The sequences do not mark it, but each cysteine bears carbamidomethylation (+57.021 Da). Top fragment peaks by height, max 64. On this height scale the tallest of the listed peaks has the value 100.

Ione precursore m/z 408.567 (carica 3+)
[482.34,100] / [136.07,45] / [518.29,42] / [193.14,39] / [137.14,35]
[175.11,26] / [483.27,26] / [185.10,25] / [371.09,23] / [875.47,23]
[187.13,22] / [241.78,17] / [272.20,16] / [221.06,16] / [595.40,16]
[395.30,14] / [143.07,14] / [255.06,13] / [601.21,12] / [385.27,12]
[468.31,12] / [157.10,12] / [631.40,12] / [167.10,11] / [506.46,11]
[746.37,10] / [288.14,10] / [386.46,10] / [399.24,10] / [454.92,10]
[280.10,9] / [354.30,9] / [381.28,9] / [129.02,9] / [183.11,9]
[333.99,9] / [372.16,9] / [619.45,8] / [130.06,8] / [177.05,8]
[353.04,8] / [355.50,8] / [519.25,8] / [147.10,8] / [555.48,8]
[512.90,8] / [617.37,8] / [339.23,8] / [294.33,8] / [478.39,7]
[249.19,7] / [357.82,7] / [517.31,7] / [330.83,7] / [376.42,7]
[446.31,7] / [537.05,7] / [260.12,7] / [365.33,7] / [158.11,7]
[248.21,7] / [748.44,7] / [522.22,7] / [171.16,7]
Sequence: LVK[+8.0142]EEVFWR[+10.0083]
Assignment confidence: 99%
PTMs: a heavy SILAC label on K3 and a heavy SILAC label on R9
Molecular formula: C46[13C]12H88N8[15N]6O14
Theoretical neutral mass: 1222.6829 Da
Backbone bonds with an ion: 6 of 8
Source protein: Synapse-associated protein 1 (SYAP1, Q96A49)
Species: Homo sapiens
Peaks accounted for: {"518.29": "y3", "175.11": "b3++", "185.10": "y1", "371.09": "y2 or y8+++", "875.47": "y6", "167.10": "y1-H2O", "506.46": "y7++", "746.37": "y5", "519.25": "y3 13C", "617.37": "y4", "478.39": "b4"}

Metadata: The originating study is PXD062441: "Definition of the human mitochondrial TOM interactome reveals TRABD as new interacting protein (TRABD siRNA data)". The analysed material came from Homo sapiens. Enzyme: trypsin. Fragmentation by HCD; spectra measured on Orbitrap Ascend. Fragments were measured at unit resolution, so match them within 0.5 m/z.